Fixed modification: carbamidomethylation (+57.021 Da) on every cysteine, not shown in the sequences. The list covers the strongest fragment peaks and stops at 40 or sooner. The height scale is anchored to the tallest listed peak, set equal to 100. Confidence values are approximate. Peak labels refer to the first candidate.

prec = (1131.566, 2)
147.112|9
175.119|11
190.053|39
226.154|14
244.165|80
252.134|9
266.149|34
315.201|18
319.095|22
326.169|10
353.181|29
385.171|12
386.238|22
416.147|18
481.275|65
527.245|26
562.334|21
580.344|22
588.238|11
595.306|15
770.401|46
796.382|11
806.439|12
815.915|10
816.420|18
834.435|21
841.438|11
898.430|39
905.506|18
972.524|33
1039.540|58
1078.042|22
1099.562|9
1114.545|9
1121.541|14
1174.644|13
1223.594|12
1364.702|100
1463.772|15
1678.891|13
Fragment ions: 1364.702 [y14]; 244.165 [y2]; 481.275 [PPASK internal]; 1039.540 [y11]; 770.401 [y8]; 898.430 [b8]; 190.053 [b1]; 266.149 [PPA internal]; 972.524 [y20^2]; 353.181 [PPAS internal]; 527.245 [PATDAA internal]; 386.238 [y4]; 580.344 [PPASKV internal]; 319.095 [b2]; 834.435 [b8-CH4SO]; 416.147 [b3]; 315.201 [y3]; 1463.772 [y15]; 595.306 [PEVPTA internal]; 226.154 [y2-H2O]; 1678.891 [y17]; 385.171 [PATD internal]; 1223.594 [b11]; 841.438 [y9]; 326.169 [VPE internal]; 147.112 [y1]; 1099.562 [parent-CH4SO^2]
Candidate sequences:
1. (+42.01)-M(+15.99)EPPASKVPEVPTAPATDAAPK | near certain, 99%
Chemical formula: C99H160N24O34S
Explained intensity: 81%
Protein: Septin-9 (SEPTIN9, Q9UHD8)
Protein's organism: Homo sapiens

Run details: The specimen is from Homo sapiens. Sample conditions: clinical group: histologically normal; time: adult; material: natural killer cells; extract: basic reversed-phase peptide fractionation; method: basic reversed-phase fractionation, LTQ Orbitrap Elite; fraction: 25. Protease used: trypsin. The data were collected using HCD fragmentation.